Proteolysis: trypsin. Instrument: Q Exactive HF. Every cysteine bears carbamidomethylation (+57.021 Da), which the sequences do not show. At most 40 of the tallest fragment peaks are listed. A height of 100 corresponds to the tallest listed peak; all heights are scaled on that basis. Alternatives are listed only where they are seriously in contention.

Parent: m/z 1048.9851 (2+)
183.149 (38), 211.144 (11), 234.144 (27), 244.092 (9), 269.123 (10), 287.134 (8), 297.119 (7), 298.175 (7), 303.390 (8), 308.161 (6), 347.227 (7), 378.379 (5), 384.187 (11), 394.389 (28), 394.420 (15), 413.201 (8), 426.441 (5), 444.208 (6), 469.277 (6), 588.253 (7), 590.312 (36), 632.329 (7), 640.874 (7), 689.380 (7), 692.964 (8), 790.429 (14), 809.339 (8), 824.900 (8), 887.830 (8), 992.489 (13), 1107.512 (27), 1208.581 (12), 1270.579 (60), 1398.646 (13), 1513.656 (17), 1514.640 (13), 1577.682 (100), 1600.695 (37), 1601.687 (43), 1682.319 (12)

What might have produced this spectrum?
ATNPISDQYDSDTVNEISK
Chance of being right: 0.99

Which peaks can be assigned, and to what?
mz,ion
1270.579,y(11)
1601.687,y(14) iso1
183.149,PI-CO internal
1600.695,y(14)
590.312,y(5)
1107.512,y(10)
234.144,y(2)
1513.656,y(13)
790.429,y(7)
992.489,y(9)
1398.646,y(12)
211.144,PI internal
384.187,b(4)
269.123,b(3)-H2O
244.092,DQ internal
287.134,b(3)
413.201,PISD internal
298.175,PIS internal
689.380,y(6)
347.227,y(3)
444.208,ISDQ internal

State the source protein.
VHS-domain-containing protein (A0A5K4FER3), residues 11 to 29.

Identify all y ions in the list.
y2, y3, y5, y6, y7, y9, y10, y11, y12, y13 and y14.

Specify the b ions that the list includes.
b3 and b4.

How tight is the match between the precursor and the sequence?
The deviation from the calculated m/z of 1048.9846 is +0.5 ppm.